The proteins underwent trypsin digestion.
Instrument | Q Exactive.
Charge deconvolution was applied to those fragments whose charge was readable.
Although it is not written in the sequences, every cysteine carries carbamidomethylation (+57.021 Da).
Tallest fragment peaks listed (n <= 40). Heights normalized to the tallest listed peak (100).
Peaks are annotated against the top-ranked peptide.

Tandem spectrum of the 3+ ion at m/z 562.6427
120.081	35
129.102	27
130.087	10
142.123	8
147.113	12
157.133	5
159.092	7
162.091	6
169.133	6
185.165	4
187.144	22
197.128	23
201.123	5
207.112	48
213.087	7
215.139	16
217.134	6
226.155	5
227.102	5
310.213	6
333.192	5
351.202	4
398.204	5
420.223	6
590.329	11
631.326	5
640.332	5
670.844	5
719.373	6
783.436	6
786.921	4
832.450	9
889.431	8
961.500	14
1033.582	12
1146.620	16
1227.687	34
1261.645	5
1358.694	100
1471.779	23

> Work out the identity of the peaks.
147.113 (y1 +K); 333.192 (y2 +W); 420.223 (y3 +S); 590.329 (y5 +GL); 719.373 (y6 +E); 832.450 (y7 +I); 961.500 (y8 +E); 1146.620 (y10 +GK); 1261.645 (y11 +D); 631.326 (y11++); 1358.694 (y12 +P); 1471.779 (y13 +L); 786.921 (y14++ +T); 215.139 (b2 +IT); 129.102 (y1-H2O); 130.087 (y1-NH3); 670.844 (y12-H2O++); 197.128 (b2-H2O); 310.213 (b3-H2O); 187.144 (a2); 201.123 (LS internal); 213.087 (PD internal); 398.204 (PDGK internal); 640.332 (PDGKEI internal); 159.092 (imm. W)

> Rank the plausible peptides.
ITLPDGKEIEGLSWK, secure, 99%